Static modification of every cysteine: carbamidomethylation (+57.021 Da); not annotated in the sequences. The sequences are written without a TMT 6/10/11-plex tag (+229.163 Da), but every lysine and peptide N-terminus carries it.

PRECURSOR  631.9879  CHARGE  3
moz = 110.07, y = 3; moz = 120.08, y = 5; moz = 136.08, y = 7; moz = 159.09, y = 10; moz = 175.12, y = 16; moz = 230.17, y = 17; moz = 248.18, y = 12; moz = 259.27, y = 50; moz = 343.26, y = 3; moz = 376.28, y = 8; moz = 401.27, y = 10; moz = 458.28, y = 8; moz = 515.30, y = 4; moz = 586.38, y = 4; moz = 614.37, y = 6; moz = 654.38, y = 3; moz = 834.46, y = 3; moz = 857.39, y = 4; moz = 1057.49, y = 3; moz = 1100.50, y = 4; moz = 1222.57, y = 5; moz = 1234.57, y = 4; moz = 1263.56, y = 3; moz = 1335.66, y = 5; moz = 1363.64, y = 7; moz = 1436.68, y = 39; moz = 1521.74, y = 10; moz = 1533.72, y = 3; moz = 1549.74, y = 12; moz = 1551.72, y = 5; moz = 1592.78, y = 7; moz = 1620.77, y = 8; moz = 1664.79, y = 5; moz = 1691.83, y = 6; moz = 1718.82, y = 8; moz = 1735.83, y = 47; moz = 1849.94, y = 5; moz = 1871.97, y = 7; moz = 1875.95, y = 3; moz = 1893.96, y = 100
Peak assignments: no assignments
Assignment: no peptide assigned
Observed mass: 1892.942 Da

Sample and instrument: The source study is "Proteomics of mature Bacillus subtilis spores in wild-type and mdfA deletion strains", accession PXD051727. Origin (species): Bacillus subtilis PY79. Sample details: strain: PY79; material: mature spores; extract: high pH reversed-phase peptide fraction; fraction: 7. Protein digestion was performed with trypsin. Which instrument? Orbitrap Fusion.